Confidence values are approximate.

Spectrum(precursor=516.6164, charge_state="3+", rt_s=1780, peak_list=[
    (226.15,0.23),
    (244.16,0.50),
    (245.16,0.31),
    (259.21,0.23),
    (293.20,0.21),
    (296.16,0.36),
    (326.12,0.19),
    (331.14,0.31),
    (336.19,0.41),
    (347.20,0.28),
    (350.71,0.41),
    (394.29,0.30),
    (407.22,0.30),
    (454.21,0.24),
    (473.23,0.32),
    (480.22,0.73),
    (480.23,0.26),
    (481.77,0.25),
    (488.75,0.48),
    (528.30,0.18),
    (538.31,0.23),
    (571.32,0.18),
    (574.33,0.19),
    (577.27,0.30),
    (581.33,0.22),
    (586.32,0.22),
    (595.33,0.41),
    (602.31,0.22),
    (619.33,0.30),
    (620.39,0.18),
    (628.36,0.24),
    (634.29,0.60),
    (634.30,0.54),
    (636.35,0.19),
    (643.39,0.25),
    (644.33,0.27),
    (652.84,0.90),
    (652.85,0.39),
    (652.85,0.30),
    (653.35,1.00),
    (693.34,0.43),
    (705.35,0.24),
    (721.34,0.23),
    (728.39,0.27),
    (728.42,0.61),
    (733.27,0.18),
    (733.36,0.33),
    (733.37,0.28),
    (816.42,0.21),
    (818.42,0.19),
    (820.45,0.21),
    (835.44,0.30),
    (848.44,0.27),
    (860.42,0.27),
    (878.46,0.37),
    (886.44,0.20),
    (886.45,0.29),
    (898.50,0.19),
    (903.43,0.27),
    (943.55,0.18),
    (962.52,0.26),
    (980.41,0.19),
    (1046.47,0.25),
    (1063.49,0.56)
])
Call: KLC[+57.0215]GIVGPHINDPK 90%
Mods: carbamidomethylation on C3
Elemental formula: C68H114N20O19S
Theoretical neutral mass: 1546.8290 Da
Backbone bonds with an ion: 5 of 13
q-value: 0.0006
Protein: ornithine aminotransferase (NEF87_004673, A0ABY6HXY3)
Position in protein: 90-103
Order not fixed by the main ion series: K1-G7, P8-H9, P13-K14
Fragment annotation:
mz,ion
244.16,y2+ +PK
473.23,y4+ +ND
586.32,y5+ +I
820.45,y7+ +PH
728.42,b7+
962.52,b9+ +PH
481.77,b9++
538.31,b10++ +I
595.33,b11++ +N
652.85,b12++ +D
226.15,y2-H2O+
860.42,y8-NH3+
644.33,b12-NH3++

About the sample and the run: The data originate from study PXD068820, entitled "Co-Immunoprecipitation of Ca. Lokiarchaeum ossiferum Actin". Sample organism: Candidatus Lokiarchaeum ossiferum. Sample details: material: formaldehyde-crosslinked cell lysate; treatment: anti-Lokiactin antibody pull-down; extract: immunoprecipitation, on-bead digest. Digest: trypsin. Analysis was carried out on timsTOF HT.